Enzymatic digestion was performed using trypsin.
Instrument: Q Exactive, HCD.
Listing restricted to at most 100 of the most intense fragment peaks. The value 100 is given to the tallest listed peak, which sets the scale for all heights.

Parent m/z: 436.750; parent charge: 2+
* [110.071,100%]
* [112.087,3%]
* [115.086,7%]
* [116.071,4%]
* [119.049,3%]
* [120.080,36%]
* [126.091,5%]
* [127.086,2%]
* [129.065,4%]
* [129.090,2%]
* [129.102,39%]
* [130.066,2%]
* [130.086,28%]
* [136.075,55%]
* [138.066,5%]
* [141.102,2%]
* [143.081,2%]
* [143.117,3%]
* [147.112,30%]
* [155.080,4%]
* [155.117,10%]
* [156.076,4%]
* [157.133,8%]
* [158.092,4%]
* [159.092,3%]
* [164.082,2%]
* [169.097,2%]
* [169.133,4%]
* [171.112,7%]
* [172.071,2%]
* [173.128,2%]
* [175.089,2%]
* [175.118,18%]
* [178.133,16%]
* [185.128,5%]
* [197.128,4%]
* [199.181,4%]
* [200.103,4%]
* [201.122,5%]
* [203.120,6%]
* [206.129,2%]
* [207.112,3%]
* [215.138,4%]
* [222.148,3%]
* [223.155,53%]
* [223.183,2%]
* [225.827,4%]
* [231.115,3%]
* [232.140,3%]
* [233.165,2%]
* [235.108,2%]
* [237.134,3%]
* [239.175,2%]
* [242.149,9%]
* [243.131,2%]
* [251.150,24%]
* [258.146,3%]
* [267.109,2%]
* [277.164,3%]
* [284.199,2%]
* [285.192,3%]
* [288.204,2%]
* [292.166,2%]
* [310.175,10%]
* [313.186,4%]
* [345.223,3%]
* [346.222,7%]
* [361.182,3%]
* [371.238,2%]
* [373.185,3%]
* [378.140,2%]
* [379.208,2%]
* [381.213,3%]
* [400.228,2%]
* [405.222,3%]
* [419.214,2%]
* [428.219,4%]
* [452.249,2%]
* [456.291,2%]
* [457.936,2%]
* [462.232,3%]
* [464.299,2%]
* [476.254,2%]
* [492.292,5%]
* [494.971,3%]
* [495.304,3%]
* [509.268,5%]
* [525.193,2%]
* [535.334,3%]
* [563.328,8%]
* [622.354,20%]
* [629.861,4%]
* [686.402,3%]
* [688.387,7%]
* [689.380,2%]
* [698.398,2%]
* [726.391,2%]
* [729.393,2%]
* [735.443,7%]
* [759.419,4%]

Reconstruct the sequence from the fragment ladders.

The precursor is at m/z 436.750, its charge is 2+, and its neutral mass is 871.485 Da.

With water plus a proton (19.018) as the starting point, the y ladder from the C-terminus reads:
y1 147.112: +128.094 = K
y2 310.175: +163.063 = Y
y3 381.213: +71.038 = A
y4 452.249: +71.036 = A
y5 509.268: +57.019 = G
y6 622.354: +113.086 = L/I
y7 735.443: +113.089 = L/I
What is left from the last y ion to MH+: 137.05 = H

The b ladder begins at 1.007 (a proton) and is read from the N-terminus:
b2 251.150: +250.143 = perhaps H + L/I (order unknown)
b? 492.292: +241.142 = perhaps L/I + Q (order unknown)
b? 563.328: +71.036 = A
b? 726.391: +163.063 = Y
Between the last b ion and the whole peptide (MH+ - H2O): 128.09 = K

For the matched peptide, HILGAAYK, the calculated mass is 871.492 Da. The mass differences alone cannot distinguish L from I.

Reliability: 99%
Interpreted peaks: immonium H at 110.071, internal AA-CO at 115.086, internal GA at 129.065, y1-H2O at 129.102, y1-NH3 at 130.086, immonium Y at 136.075, internal AA at 143.081, internal LG-CO at 143.117, y1 at 147.112, internal LG at 171.112, internal GAA at 200.103, internal AY-CO at 207.112, a2 at 223.155, internal AY at 235.108, internal LGA at 242.149, b2 at 251.150, y2-H2O at 292.166, y2 at 310.175, internal LGAA at 313.186, b3-H2O at 346.222, y3 at 381.213, y4 at 452.249, a5 at 464.299, b5 at 492.292, y5 at 509.268, a6 at 535.334, b6 at 563.328, y6 at 622.354, a7 at 698.398, b7 at 726.391, y7 at 735.443